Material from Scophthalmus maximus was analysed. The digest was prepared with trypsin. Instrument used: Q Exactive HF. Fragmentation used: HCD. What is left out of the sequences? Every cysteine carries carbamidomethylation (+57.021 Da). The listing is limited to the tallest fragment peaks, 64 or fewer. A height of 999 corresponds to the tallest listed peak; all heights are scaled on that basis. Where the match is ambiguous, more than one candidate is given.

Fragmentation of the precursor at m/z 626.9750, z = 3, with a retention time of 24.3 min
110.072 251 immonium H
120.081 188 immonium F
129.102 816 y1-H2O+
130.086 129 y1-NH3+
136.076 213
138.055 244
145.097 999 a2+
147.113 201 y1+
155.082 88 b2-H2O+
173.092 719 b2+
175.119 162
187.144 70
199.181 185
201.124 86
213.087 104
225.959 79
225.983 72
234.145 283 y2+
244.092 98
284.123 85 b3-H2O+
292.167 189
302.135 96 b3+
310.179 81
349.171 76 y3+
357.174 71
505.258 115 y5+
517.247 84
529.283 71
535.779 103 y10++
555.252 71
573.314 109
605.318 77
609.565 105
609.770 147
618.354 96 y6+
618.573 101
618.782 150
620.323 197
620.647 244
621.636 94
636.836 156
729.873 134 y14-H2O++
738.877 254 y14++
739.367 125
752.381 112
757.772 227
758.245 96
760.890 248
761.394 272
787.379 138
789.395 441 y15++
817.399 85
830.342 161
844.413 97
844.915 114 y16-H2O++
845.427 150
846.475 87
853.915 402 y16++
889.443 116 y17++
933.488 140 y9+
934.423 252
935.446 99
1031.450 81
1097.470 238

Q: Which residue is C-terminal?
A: Lysine, K.

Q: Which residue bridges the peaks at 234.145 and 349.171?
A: Gap 115.026: asparagine (N) with deamidation, residue mass 115.027.

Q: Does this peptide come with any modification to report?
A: Affirmative: deamidation on N16.

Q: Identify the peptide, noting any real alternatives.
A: TAETGFTTHSEVLGVN[Deamidated]SK
Reliability: secure

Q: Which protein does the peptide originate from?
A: Vitellogenin domain-containing protein (F2P81_010240, A0A6A4SQB1), residues 304 to 321 (not unique: other genes encoding it, 2).

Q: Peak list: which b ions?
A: b2 and b3.

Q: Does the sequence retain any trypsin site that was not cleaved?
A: Zero missed sites.